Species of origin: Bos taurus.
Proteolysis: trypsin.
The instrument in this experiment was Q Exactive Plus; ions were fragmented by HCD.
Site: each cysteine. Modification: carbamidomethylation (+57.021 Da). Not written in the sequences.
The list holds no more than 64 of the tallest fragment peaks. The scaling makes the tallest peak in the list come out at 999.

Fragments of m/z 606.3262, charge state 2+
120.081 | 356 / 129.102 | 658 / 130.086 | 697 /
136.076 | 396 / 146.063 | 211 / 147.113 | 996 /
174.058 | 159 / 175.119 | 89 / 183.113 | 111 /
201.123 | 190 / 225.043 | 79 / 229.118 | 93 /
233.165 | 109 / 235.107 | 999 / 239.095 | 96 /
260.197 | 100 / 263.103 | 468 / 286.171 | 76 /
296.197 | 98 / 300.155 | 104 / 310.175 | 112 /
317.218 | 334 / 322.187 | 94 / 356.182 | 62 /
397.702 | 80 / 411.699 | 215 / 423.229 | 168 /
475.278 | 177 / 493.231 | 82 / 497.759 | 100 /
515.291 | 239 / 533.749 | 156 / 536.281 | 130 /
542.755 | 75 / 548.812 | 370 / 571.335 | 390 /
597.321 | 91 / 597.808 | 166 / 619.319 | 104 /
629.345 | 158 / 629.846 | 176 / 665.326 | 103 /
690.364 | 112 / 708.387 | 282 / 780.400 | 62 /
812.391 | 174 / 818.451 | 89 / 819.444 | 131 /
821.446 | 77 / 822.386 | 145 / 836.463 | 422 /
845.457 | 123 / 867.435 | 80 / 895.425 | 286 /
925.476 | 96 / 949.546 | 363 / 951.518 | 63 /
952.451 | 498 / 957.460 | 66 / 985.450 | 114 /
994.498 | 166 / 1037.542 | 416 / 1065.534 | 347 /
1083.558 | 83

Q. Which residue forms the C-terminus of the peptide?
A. It is lysine (K).

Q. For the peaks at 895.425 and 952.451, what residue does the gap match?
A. Gap: 57.026 | Match: glycine (G) | Residue mass: 57.021

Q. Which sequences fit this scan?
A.
1. DFISRFEGLK | high

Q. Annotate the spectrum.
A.
147.113,y1
260.197,y2
317.218,y3
836.463,y7
949.546,y8
475.278,y8++
548.812,y9++
263.103,b2
619.319,b5
895.425,b7
952.451,b8
1065.534,b9
129.102,y1-H2O
130.086,y1-NH3
818.451,y7-H2O
235.107,a2
867.435,a7
1037.542,a9
597.321,parent-H2O++
597.808,parent-NH3++
183.113,internal-IS-H2O
201.123,internal-IS
300.155,internal-EGL
120.081,imm(F)

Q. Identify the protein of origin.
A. Glutathione S-transferase Mu 1 (GSTM1, Q9N0V4), residues 183 to 192 (shared; other genes: 1).

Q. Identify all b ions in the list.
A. b2, b5, b7, b8 and b9.